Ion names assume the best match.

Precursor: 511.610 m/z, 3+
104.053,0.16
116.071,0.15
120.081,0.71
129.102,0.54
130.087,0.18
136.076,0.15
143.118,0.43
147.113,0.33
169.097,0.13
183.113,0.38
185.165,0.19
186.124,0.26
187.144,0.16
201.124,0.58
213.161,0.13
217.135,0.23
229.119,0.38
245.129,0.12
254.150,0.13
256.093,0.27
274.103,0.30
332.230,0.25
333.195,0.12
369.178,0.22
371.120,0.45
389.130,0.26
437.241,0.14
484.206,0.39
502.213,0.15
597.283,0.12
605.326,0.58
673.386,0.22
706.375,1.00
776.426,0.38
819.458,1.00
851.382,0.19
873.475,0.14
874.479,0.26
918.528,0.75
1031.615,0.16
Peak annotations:
* 147.113 = y1
* 332.230 = y3
* 605.326 = y6
* 706.375 = y7
* 819.458 = y8
* 918.528 = y9
* 1031.615 = y10
* 229.119 = b2
* 502.213 = b5
* 129.102 = y1-H2O
* 130.087 = y1-NH3
* 484.206 = b5-H2O
* 597.283 = b6-H2O
* 201.124 = a2
* 185.165 = int(IV-CO)
* 186.124 = int(GK)
* 213.161 = int(IV)
* 256.093 = int(DGT-H2O)
* 274.103 = int(DGT)
* 389.130 = int(DDGT)
First choice: LDDGTIVLTGSEGKK [0.99]
Formula: C65H113N17O25
Monoisotopic mass: 1531.8094 Da
Bonds covered: 8 of 14
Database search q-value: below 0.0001
Protein match: Ferredoxin--NADP reductase 1 (ycgT, O31475)

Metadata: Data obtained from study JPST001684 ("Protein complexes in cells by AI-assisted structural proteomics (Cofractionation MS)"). The specimen is from Bacillus subtilis subsp. subtilis str. 168. B. subtilis 168 cells crosslinked in cell with DSSO or untreated, lysed, native size-exclusion co-fractionation, trypsin digestion, C18 cleanup; label-free LC-MS/MS on Q Exactive HF with Ultimate 3000, 90 min gradient; MaxQuant peak lists. Conditions of this sample: strain: 168. Peptides were produced with trypsin as the protease.